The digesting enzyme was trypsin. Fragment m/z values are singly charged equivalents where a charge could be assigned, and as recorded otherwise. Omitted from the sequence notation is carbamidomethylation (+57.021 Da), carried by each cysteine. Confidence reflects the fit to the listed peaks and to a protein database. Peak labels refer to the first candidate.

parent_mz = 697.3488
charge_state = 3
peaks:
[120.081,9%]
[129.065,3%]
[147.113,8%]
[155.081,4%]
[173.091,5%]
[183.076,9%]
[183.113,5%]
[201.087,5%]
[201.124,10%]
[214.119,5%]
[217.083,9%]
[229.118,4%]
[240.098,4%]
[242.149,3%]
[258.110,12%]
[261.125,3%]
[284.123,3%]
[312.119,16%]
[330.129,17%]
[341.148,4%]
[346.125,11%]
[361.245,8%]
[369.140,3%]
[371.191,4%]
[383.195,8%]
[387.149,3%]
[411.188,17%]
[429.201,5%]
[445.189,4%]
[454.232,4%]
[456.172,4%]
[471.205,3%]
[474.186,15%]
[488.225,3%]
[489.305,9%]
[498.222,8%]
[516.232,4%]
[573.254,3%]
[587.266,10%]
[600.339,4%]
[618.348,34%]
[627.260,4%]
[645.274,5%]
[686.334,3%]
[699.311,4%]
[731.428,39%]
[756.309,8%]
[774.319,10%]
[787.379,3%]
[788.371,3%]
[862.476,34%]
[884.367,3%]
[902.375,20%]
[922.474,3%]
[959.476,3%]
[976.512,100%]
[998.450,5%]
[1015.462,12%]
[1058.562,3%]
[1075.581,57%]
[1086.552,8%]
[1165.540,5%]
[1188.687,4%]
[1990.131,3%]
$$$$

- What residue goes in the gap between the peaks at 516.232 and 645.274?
  Gap: 129.042 | Match: glutamate (E) | Residue mass: 129.043

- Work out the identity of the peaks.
  147.113 -> y1 +K, 361.245 -> y3 +TI, 489.305 -> y4 +Q, 618.348 -> y5 +E, 731.428 -> y6 +I, 862.476 -> y7 +M, 976.512 -> y8 +N, 1075.581 -> y9 +V, 201.087 -> b2 +EA, 330.129 -> b3 +E, 429.201 -> b4 +V, 516.232 -> b5 +S, 645.274 -> b6 +E, 774.319 -> b7 +E, 902.375 -> b8 +Q, 1015.462 -> b9 +I, 600.339 -> y5-H2O, 1058.562 -> y9-NH3, 183.076 -> b2-H2O, 312.119 -> b3-H2O, 411.188 -> b4-H2O, 498.222 -> b5-H2O, 627.260 -> b6-H2O, 756.309 -> b7-H2O, 884.367 -> b8-H2O, 173.091 -> a2, 201.124 -> int(EV-CO), 214.119 -> int(VN), 217.083 -> int(SE), 229.118 -> int(EV), 240.098 -> int(EQ-H2O), 242.149 -> int(QI), 258.110 -> int(EQ), 346.125 -> int(SEE), 371.191 -> int(EQI), 474.186 -> int(SEEQ)

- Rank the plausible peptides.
  EAEVSEEQIVNMIEQTIK, 0.99